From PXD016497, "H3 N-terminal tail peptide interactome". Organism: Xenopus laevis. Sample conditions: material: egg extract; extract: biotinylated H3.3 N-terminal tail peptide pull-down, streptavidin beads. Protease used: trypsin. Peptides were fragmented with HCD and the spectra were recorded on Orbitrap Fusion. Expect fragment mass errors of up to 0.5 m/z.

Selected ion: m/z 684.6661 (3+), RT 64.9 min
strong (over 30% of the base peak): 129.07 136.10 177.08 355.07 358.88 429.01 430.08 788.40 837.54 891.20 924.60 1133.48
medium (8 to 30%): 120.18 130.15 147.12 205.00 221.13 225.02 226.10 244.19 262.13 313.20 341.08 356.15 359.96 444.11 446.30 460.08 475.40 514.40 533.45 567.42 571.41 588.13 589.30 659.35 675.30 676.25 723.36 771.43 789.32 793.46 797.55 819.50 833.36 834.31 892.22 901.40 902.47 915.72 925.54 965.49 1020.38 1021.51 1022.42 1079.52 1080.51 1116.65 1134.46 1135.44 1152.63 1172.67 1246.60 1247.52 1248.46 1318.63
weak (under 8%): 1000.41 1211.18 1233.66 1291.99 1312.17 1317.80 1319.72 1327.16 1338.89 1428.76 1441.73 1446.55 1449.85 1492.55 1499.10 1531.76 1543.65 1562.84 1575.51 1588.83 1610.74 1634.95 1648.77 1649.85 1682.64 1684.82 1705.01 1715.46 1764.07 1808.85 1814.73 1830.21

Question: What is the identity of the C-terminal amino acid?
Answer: K, lysine.

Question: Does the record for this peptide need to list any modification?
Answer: No, there is none to report.

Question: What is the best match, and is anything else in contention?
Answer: GFGTDEQAIIECLGNRSNK
Confidence: high
Also possible: none

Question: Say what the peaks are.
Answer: [(129.07, "y(1)-H2O"), (147.12, "y(1)"), (177.08, "a(2)"), (205.00, "b(2)"), (262.13, "b(3)"), (341.08, "y(9) 3+"), (446.30, "y(8) 2+"), (460.08, "b(5)-H2O or b(9) 2+"), (567.42, "y(10) 2+"), (659.35, "y(12) 2+"), (675.30, "y(6)"), (723.36, "y(13) 2+"), (788.40, "y(7)"), (789.32, "y(7) M+1"), (891.20, "y(8)"), (892.22, "y(8) M+1"), (924.60, "y(17) 2+"), (1020.38, "y(9)"), (1133.48, "y(10)"), (1134.46, "y(10) M+1"), (1246.60, "y(11)"), (1317.80, "y(12)")]

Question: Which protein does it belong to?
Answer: Annexin (anxa11.S, Q641H0), residues 212 to 230.

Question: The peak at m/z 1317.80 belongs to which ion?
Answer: The peak at m/z 1317.80 belongs to y(12), i.e. the last 12 residues (AIIECLGNRSNK), charge 1+.

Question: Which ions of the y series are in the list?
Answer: y1, y6, y7, y8, y9, y10, y11, y12, y13 and y17.